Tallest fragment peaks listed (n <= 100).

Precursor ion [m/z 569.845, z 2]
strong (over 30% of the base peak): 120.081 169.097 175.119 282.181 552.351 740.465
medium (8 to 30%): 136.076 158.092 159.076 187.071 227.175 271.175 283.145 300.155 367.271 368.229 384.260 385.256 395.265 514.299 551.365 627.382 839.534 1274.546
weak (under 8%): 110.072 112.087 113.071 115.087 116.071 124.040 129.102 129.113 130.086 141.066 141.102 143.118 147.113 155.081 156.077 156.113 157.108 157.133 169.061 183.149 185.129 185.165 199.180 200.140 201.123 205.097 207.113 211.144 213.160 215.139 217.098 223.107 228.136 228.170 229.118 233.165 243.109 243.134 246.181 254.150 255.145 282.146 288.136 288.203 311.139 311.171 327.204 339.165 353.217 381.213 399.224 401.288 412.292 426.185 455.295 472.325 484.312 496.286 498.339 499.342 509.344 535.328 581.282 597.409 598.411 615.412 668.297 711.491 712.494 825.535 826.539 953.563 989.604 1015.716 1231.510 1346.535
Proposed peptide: EGLVLLEPLR [0.99]
Modified residues: none
Calculated monoisotopic mass: 1137.6758 Da
Bond coverage: 8 of 9
Source protein: Staphylococcal nuclease domain-containing protein 1 (LOC118268879, A0A9R0D4D9)
Location: 842-851
Neutral mass: 1137.675 Da
Fragment matches: y1 at 175.119; y6 at 740.465; y5 at 627.382; y3 at 385.256; b2 at 187.071; y2-NH3 at 271.175; y7 at 839.534; b3 at 300.155; y3-NH3 at 368.229; a2 at 159.076; y4 at 514.299; y1-NH3 at 158.092; y2 at 288.203; b2-H2O at 169.061; b4-H2O at 381.213; y1-H2O at 157.108; b3-H2O at 282.146; imm. R-NH3 at 112.087; y4-H2O at 496.286; b4 at 399.224; imm. R at 129.113

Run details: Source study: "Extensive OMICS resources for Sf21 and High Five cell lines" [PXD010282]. Species listed for the study: Spodoptera frugiperda and Trichoplusia ni. The sample: strain: Sf21; material: cells; extract: tryptic peptides, high pH reversed-phase prefractionated; method: MaxQuant Andromeda peak list, HCD FTMS. Proteins were proteolysed with trypsin. Note that fragments of known charge are reported as if singly charged.